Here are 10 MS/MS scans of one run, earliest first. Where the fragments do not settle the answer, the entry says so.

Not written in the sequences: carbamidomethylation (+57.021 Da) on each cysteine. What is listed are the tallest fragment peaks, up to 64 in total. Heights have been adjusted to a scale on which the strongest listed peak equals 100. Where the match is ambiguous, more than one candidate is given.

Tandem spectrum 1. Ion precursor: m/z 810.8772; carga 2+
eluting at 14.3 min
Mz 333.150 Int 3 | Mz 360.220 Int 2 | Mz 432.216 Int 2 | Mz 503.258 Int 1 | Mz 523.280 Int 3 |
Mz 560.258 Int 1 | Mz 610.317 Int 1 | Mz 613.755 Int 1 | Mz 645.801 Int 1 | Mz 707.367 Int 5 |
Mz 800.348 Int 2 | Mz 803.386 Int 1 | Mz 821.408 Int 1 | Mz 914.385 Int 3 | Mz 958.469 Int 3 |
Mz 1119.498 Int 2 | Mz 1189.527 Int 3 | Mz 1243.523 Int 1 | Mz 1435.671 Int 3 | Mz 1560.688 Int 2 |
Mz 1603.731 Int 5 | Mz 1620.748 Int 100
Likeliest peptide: ANFVACHNPSYVNK (firm)
Bonds covered: 10 of 13
Labelled peaks: b3 (333.15) | y3 (360.22) | b4 (432.22) | b5 (503.26) | y4 (523.28) | y5 (610.32) | y6 (707.37) | b7 (800.35) | y7-H2O (803.39) | y7 (821.41) | b8 (914.39) | y8 (958.47) | y10 (1189.53) | b11-H2O (1243.52) | y12 (1435.67) | parent (1620.75)

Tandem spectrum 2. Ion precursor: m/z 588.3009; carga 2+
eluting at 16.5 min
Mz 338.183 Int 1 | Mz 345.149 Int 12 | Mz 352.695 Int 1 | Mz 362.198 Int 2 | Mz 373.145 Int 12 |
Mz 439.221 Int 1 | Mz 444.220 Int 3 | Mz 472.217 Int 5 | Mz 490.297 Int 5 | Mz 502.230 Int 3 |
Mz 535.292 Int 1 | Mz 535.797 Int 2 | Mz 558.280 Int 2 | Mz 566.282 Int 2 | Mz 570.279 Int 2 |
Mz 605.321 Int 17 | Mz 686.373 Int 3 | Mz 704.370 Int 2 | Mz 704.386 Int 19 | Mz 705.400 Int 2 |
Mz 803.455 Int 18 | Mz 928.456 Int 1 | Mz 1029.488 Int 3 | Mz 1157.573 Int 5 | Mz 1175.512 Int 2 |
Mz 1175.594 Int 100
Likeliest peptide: (pyro)-QGGFVVDKNTK (firm)
Bonds covered: 7 of 10; Organism: Homo sapiens
Labelled peaks: a4 (345.15) | y6²⁺ (352.70) | y3 (362.20) | b4 (373.15) | a5 (444.22) | b5 (472.22) | y4 (490.30) | y5 (605.32) | y6-H2O (686.37) | y6 (704.39) | y7 (803.46) | b9 (928.46) | b10 (1029.49) | parent (1175.59)

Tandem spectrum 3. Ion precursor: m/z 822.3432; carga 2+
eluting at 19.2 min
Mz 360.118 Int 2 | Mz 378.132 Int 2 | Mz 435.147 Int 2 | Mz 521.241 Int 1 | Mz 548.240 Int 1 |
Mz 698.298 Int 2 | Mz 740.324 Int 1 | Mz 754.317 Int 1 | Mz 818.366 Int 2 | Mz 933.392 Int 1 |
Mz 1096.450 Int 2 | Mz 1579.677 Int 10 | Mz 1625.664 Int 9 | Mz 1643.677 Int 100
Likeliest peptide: M(ox)TEGIYDHEEFEK (good)
Bonds covered: 6 of 12
Labelled peaks: b3-H2O (360.12) | b3 (378.13) | b4 (435.15) | b5 (548.24) | y11²⁺ (698.30) | y12-NH3²⁺ (740.32) | y6 (818.37) | y7 (933.39) | y8 (1096.45) | parent (1643.68)

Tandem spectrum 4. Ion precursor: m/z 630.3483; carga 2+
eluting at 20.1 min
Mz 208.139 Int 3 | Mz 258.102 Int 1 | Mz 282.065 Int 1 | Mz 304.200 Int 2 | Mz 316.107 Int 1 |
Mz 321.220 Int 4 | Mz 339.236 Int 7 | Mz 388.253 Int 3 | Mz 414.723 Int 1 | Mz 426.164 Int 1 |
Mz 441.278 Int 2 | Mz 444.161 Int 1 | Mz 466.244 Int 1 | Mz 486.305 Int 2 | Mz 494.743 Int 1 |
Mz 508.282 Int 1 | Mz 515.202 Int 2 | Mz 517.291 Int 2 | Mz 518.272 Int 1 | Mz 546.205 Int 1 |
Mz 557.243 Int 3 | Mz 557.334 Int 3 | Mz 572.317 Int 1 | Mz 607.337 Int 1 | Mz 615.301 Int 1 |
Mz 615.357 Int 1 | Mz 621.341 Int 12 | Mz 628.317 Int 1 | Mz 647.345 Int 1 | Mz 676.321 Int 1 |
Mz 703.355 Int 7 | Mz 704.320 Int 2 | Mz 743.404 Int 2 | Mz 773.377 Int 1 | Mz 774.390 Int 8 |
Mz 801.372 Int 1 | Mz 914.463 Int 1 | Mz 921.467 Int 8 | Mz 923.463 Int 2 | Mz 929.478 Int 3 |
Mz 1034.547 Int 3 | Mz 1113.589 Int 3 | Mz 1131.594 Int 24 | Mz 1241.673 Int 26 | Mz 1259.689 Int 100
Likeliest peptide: KPIFAGEEGIAK (firm)
Bonds covered: 9 of 11
Labelled peaks: b2-H2O (208.14) | b3 (339.24) | y4 (388.25) | b4 (486.31) | y5 (517.29) | b5 (557.33) | parent-H2O²⁺ (621.34) | y6-H2O (628.32) | y7 (703.36) | b7 (743.40) | y8 (774.39) | y9 (921.47) | b9 (929.48) | y10 (1034.55) | b11 (1113.59) | y11 (1131.59) | parent (1259.69)

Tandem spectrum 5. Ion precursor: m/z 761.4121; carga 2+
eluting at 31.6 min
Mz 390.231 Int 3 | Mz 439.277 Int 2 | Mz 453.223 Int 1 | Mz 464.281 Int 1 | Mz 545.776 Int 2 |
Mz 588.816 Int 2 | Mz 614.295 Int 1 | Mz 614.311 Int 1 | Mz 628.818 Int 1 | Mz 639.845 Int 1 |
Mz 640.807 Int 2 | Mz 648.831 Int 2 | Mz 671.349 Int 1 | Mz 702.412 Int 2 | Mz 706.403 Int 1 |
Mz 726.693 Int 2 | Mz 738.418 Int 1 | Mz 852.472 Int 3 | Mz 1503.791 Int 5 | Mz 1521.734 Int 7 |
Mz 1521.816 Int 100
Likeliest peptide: LIYLSDDRNITAK (tentative)
Labelled peaks: b9²⁺ (545.78) | y6 (702.41)

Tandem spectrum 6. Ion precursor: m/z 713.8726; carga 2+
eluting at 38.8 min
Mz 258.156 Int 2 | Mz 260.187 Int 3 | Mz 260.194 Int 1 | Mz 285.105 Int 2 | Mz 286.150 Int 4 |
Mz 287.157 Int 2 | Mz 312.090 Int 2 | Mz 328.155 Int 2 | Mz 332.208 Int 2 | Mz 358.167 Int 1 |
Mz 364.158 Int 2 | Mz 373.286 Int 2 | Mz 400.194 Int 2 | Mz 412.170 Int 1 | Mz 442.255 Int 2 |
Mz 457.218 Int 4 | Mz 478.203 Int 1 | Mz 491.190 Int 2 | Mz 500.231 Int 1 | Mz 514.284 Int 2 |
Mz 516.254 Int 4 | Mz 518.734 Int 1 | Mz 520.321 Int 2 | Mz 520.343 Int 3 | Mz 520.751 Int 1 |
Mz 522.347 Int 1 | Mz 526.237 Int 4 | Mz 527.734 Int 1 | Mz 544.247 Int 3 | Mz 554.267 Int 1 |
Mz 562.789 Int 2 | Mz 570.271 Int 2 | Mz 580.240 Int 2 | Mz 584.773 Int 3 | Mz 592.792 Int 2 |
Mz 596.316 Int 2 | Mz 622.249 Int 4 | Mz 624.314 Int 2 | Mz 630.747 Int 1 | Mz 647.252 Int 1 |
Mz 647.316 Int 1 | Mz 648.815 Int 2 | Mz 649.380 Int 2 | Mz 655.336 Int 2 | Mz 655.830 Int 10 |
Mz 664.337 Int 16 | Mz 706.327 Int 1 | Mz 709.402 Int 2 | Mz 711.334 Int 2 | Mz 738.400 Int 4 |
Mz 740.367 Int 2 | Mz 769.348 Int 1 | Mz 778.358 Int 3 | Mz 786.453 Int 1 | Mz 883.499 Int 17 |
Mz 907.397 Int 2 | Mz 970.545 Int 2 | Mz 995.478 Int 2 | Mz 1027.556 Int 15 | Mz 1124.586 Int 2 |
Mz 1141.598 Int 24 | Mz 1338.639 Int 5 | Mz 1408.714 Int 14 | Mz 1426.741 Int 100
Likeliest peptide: VWNGSPHEFLIK (firm)
Bonds covered: 10 of 11
Labelled peaks: a2 (258.16) | y2 (260.19) | b2 (286.15) | internal PHE (364.16) | y3 (373.29) | b3 (400.19) | y7²⁺ (442.26) | b4 (457.22) | y9²⁺ (514.28) | a5 (516.25) | b9-H2O²⁺ (518.73) | y4 (520.34) | b5-H2O (526.24) | b9²⁺ (527.73) | b5 (544.25) | y10-NH3²⁺ (562.79) | internal PHEFL (624.31) | y5 (649.38) | y11-H2O²⁺ (655.34) | y11-NH3²⁺ (655.83) | y11²⁺ (664.34) | b7 (778.36) | y6 (786.45) | y7 (883.50) | b8 (907.40) | y8 (970.55) | y9 (1027.56) | y10-NH3 (1124.59) | y10 (1141.60) | parent (1426.74)

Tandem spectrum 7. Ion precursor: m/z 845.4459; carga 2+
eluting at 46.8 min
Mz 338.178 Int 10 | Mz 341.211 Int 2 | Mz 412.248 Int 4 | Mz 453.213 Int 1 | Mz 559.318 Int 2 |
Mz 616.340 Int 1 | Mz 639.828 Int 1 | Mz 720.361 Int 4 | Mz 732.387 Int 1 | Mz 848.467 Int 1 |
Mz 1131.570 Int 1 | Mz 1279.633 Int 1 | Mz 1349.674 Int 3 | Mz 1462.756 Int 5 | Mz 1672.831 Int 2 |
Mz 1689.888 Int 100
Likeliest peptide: NIIAFGPEKPGIDYR (firm)
Bonds covered: 7 of 14
Labelled peaks: y2 (338.18) | b3 (341.21) | b4 (412.25) | b5 (559.32) | b6 (616.34) | y11²⁺ (639.83) | y6 (720.36) | y10 (1131.57) | y12 (1349.67) | y13 (1462.76) | parent (1689.89)

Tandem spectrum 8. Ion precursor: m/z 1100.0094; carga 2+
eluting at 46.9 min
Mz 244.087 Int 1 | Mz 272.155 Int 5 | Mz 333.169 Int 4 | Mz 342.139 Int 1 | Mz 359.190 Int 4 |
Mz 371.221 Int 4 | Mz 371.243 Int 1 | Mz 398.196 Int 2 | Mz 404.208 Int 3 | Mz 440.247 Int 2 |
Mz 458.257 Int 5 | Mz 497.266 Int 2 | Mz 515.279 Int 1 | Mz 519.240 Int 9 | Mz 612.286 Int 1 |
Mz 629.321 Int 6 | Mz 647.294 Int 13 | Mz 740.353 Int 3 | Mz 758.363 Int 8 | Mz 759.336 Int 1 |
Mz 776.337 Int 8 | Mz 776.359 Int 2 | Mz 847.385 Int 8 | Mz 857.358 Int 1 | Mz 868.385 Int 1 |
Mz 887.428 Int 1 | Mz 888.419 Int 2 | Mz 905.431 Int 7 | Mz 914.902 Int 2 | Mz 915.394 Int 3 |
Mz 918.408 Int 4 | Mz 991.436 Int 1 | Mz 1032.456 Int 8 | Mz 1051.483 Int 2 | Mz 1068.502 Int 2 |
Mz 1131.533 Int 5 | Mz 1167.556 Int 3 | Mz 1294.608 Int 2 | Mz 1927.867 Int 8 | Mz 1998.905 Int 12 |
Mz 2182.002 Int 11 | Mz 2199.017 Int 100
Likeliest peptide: TVAVSGNEFYVNAAEGADADAK (firm)
Bonds covered: 17 of 21
Labelled peaks: b3 (272.16) | y3 (333.17) | b4 (371.22) | y4 (404.21) | b5-H2O (440.25) | b5 (458.26) | b6-H2O (497.27) | b6 (515.28) | y5 (519.24) | b7-NH3 (612.29) | b7 (629.32) | y7 (647.29) | b8-H2O (740.35) | b8 (758.36) | y8 (776.34) | y9 (847.39) | b9-H2O (887.43) | b9-NH3 (888.42) | b9 (905.43) | y18²⁺ (914.90) | y10 (918.41) | y20-NH3²⁺ (991.44) | y11 (1032.46) | b10-NH3 (1051.48) | b10 (1068.50) | y12 (1131.53) | b11 (1167.56) | y13 (1294.61) | y19 (1927.87) | y20 (1998.91) | parent (2199.02)

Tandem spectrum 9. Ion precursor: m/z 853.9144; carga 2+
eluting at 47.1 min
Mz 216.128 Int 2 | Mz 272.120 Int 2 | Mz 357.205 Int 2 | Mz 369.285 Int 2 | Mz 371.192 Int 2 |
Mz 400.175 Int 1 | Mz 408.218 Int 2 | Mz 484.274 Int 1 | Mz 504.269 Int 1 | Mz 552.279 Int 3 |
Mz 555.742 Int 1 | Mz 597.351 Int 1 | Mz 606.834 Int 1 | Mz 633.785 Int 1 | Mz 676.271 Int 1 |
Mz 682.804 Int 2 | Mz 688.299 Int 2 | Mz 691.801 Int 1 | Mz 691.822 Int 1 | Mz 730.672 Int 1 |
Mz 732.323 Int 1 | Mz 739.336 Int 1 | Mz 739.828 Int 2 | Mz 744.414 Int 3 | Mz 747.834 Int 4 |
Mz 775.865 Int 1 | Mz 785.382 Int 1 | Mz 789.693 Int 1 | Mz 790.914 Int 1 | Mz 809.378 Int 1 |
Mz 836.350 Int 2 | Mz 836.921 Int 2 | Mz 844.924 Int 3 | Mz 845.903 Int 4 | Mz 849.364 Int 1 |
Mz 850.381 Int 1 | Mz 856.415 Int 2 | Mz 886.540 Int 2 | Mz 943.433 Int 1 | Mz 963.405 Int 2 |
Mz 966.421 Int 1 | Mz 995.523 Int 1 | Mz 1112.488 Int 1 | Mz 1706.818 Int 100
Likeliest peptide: VILDGVFNHCGSFNK (good)
Bonds covered: 8 of 14
Labelled peaks: y3 (408.22) | y5 (552.28) | y9²⁺ (555.74) | b6 (597.35) | y11²⁺ (633.79) | y13-NH3²⁺ (739.34) | b7 (744.41) | y13²⁺ (747.83) | parent-H2O²⁺ (844.92) | y7 (849.36) | y8 (963.41) | b9 (995.52) | parent (1706.82)

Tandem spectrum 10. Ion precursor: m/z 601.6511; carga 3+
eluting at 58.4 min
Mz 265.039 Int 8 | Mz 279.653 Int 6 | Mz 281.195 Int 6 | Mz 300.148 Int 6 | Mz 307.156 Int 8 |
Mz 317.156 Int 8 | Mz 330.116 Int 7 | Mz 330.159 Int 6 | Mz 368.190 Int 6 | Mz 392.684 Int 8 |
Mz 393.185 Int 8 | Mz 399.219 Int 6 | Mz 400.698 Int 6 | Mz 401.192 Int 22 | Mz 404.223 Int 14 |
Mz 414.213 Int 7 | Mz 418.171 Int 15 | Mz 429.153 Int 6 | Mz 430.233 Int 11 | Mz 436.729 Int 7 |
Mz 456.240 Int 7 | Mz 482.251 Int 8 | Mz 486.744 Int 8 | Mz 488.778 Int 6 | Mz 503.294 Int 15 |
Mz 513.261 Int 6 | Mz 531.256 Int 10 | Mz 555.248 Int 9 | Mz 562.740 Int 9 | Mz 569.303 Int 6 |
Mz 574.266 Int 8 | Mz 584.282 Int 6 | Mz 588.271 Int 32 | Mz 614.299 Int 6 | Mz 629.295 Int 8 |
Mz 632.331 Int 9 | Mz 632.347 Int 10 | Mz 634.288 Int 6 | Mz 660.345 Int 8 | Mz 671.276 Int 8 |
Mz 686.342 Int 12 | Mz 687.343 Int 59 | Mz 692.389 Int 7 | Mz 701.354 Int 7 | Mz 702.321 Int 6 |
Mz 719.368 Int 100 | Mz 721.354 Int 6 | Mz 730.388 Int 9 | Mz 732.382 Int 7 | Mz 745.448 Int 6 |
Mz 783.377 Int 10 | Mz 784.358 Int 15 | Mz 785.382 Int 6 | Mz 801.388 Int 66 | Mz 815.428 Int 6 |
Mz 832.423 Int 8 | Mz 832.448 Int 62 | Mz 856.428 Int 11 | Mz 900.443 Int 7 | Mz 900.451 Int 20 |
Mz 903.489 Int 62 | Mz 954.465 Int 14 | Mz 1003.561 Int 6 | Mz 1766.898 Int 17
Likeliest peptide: CKELGVNVALSEVWAK (firm)
Bonds covered: 11 of 15
Labelled peaks: b7-NH3²⁺ (392.68) | internal ELGV (399.22) | b7²⁺ (401.19) | y3 (404.22) | b3 (418.17) | y4 (503.29) | b4 (531.26) | b5 (588.27) | y5 (632.35) | b6 (687.34) | y6-H2O (701.35) | y6 (719.37) | b7-H2O (783.38) | b7-NH3 (784.36) | b7 (801.39) | y7-NH3 (815.43) | y7 (832.45) | b8 (900.45) | y8 (903.49) | b9-NH3 (954.47)

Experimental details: Protease: trypsin.